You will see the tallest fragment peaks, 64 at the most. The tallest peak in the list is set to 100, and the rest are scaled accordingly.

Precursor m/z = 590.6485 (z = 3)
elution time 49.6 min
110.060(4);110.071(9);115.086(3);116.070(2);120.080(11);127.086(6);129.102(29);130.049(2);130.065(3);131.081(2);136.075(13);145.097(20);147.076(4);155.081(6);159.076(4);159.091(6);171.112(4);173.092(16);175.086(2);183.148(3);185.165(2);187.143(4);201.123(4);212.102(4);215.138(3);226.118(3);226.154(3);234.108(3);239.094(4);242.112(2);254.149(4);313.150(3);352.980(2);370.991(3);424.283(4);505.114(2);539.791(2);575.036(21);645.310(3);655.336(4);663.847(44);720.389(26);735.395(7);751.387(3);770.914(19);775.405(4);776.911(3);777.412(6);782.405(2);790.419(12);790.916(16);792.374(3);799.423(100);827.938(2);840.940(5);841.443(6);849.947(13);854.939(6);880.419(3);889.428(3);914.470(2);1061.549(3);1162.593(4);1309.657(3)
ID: ATGTIFTFRSARLNSQ - 99%
Modified residues: none; Mass error: +0.9 ppm; Bonds covered: 9 of 15; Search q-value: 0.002; From protein: Plasma serine protease inhibitor (SERPINA5, P05154); Residues: 365-380; Species: Homo sapiens; Observed mass: 1768.924 Da; Residues whose order the peaks leave open: F6-T7, F8-R9, S10-N14
What each peak is: 120.080 is immonium F; 130.049 is y1-NH3; 131.081 is TG-CO internal; 145.097 is a2; 147.076 is y1; 155.081 is b2-H2O; 159.076 is TG internal; 173.092 is b2; 187.143 is TI-CO internal; 212.102 is b3-H2O; 215.138 is TI internal; 234.108 is y2; 313.150 is b4-H2O; 539.791 is y9++; 655.336 is y11-NH3++; 663.847 is y11++; 720.389 is y12++; 770.914 is y13++; 775.405 is y7; 790.419 is y14-H2O++; 790.916 is y14-NH3++; 799.423 is y14++; 840.940 is y15-H2O++; 841.443 is y15-H2O++ iso1; 849.947 is y15++; 914.470 is y8-NH3; 1061.549 is y9-NH3; 1162.593 is y10-NH3; 1309.657 is y11-NH3

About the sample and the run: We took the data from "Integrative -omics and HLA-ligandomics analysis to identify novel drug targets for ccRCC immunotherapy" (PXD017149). Taxonomy: Homo sapiens. Sample details: material: tumor tissue; clinical group: clear cell renal cell carcinoma; extract: HLA class II peptides (Tü39 and L243 immunoprecipitation). Enzyme field: none; sample not digested. Note that the data were acquired on LTQ Orbitrap with HCD fragmentation.